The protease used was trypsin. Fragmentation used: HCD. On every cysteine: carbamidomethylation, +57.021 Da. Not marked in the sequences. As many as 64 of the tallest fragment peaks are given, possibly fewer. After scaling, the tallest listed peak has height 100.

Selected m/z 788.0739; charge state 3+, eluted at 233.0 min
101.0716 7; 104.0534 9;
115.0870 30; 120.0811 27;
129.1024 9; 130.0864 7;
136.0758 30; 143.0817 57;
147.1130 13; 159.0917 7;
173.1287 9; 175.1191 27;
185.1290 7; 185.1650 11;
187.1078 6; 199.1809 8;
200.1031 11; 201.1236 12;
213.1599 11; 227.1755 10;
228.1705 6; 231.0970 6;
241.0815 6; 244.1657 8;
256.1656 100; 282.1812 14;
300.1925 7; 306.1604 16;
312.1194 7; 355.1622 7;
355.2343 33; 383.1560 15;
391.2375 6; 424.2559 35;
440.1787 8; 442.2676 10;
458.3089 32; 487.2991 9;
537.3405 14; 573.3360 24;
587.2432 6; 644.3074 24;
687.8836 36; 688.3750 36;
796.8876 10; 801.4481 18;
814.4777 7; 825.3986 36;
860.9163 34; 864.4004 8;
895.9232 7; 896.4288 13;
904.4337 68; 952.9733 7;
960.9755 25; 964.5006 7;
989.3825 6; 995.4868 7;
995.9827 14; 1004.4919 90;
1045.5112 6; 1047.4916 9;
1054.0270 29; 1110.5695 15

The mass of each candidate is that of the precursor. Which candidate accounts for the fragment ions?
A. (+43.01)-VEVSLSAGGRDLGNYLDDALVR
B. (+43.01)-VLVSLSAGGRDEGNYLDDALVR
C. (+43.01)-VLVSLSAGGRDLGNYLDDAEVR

Option B: (+43.01)-VLVSLSAGGRDEGNYLDDALVR.

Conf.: near certain
Matched peaks: [(256.1656, "b2"), (1004.4919, "y19++"), (904.4337, "y17++"), (143.0817, "b1"), (825.3986, "y15++"), (424.2559, "b4-H2O"), (860.9163, "y16++"), (355.2343, "b3"), (458.3089, "y4"), (136.0758, "imm(Y)"), (115.0870, "a1"), (1054.0270, "y20++"), (175.1191, "y1"), (960.9755, "y18++"), (573.3360, "y5"), (801.4481, "y7"), (1110.5695, "y21++"), (282.1812, "internal LVS-H2O"), (995.9827, "y19-NH3++"), (537.3405, "b5-H2O"), (896.4288, "y17-NH3++ isotope"), (201.1236, "internal SL"), (185.1650, "internal LV-CO"), (213.1599, "internal LV"), (796.8876, "y14++"), (442.2676, "b4"), (173.1287, "internal SL-CO"), (895.9232, "y17-NH3++"), (995.4868, "y19-H2O++"), (300.1925, "internal LVS"), (185.1290, "internal AL"), (1045.5112, "y20-NH3++"), (228.1705, "a2"), (187.1078, "internal VS")]